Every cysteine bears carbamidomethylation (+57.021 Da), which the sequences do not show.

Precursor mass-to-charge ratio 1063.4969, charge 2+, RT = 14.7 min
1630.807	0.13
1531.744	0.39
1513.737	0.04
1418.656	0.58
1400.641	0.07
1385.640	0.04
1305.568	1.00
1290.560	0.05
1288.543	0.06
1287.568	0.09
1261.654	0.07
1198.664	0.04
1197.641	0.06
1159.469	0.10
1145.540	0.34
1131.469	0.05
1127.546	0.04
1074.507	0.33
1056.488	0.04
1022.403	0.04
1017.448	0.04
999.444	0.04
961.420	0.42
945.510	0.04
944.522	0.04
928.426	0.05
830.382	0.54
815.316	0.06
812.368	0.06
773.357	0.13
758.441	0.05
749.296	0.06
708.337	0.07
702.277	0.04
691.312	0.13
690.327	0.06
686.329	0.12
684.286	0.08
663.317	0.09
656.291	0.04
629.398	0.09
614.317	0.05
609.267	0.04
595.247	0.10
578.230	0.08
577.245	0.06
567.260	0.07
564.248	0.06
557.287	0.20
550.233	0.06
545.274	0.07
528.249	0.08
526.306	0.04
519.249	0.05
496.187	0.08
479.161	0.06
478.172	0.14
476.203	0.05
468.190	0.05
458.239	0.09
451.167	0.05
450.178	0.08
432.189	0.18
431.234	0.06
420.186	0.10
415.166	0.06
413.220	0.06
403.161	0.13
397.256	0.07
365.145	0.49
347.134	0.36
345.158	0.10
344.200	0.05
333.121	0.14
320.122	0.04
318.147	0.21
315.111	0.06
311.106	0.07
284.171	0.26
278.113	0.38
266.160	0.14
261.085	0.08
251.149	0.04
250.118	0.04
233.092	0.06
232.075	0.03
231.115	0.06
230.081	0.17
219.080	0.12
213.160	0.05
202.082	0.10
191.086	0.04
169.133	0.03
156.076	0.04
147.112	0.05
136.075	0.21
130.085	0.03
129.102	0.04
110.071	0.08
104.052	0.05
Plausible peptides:
* YNSMVLICALMGSECLHK 99%
Modifications: only the fixed ones
Chemical formula: C90H148N24O27S4
Error: -1.7 ppm
Intensity explained: 79%
Backbone bonds with an ion: 16 of 17
Peaks accounted for: 147.112 y1, 284.171 y2, 397.256 y3, 557.287 y4, 686.329 y5, 773.357 y6, 830.382 y7, 961.420 y8, 1074.507 y9, 1145.540 y10, 1305.568 y11, 1418.656 y12, 1531.744 y13, 1630.807 y14, 278.113 b2, 365.145 b3, 496.187 b4, 595.247 b5, 708.337 b6, 129.102 y1-H2O, 130.085 y1-NH3, 266.160 y2-H2O, 812.368 y7-H2O, 1056.488 y9-H2O, 1287.568 y11-H2O, 1288.543 y11-NH3, 1400.641 y12-H2O, 1513.737 y13-H2O, 261.085 b2-NH3, 347.134 b3-H2O, 478.172 b4-H2O, 479.161 b4-NH3, 577.245 b5-H2O, 578.230 b5-NH3, 690.327 b6-H2O, 691.312 b6-NH3, 250.118 a2, 468.190 a4, 567.260 a5, 191.086 int SM-CO, 202.082 int NS, 213.160 int VL, 219.080 int SM, 231.115 int MV, 232.075 int CA, 251.149 int LH, 315.111 int NSM-H2O, 318.147 int SMV, 333.121 int NSM, 344.200 int MVL, 345.158 int ICA, 403.161 int ECL, 431.234 int SMVL, 432.189 int NSMV, 458.239 int LICA, 104.052 Imm-M, 110.071 Imm-H, 136.075 Imm-Y

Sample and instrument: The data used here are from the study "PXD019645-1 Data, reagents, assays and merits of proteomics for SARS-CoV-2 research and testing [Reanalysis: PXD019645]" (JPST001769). Proteolytic enzyme: trypsin. Which instrument? Orbitrap Fusion Lumos.